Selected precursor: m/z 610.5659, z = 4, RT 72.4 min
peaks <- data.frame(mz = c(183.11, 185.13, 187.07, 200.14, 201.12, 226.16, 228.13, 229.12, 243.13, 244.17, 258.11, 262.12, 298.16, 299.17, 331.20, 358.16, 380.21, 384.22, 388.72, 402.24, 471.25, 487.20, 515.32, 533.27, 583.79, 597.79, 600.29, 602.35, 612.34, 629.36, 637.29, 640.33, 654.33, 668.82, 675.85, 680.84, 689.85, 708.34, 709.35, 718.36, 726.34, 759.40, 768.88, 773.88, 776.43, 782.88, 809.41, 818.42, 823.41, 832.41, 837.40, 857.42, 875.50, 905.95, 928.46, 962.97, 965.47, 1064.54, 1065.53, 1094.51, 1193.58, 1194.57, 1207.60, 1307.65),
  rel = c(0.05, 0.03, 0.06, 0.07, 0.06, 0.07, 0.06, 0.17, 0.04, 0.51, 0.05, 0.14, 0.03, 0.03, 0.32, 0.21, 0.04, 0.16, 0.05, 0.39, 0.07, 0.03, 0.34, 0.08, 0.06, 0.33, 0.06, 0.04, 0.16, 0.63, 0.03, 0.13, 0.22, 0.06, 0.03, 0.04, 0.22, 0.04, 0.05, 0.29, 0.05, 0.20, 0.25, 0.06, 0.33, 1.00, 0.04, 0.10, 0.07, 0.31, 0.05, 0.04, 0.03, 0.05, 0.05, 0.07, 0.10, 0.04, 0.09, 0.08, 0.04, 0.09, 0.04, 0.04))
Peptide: LDELEKEAHELAGEVFNLASPK - confident
PTMs: none
Elemental formula: C108H171N27O37
Calculated mass: 2438.2329 Da
Error: +0.6 ppm
Share of listed intensity explained: 85%
Backbone bonds with an ion: 18 of 21
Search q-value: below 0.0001
Protein's organism: Photorhabdus laumondii
Measured neutral mass: 2438.234 Da
Residues whose order the peaks leave open: L1-D2, K6-E7, P21-K22
Fragment annotation:
782.88  b14++
629.36  y6
244.17  y2
402.24  y4
515.32  y5
776.43  y7
597.79  b10++
331.20  y3
832.41  b15++
718.36  b13++
689.85  b12++
654.33  b11++
358.16  b3
759.40  y7-NH3
229.12  b2
612.34  y6-NH3
384.22  y4-H2O
262.12  FN internal
1194.57  b10
1065.53  b9
533.27  b9++
226.16  y2-H2O
471.25  b4
962.97  b17++
823.41  b15-H2O++
200.14  NL-CO internal
773.88  b14-H2O++
201.12  a2
228.13  NL internal
600.29  b5
187.07  GE internal
388.72  y7++
258.11  AGE internal
709.35  b13-H2O++
905.95  b16++
928.46  b8
1307.65  b11
380.21  y7-NH3++
243.13  EL internal
857.42  b7
680.84  b12-H2O++
299.17  NLA internal
185.13  LA internal
875.50  y8
487.20  DELE internal

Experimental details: The specimen is from Photorhabdus laumondii. Digestion enzyme: trypsin. Measurements were performed with Q Exactive as the instrument.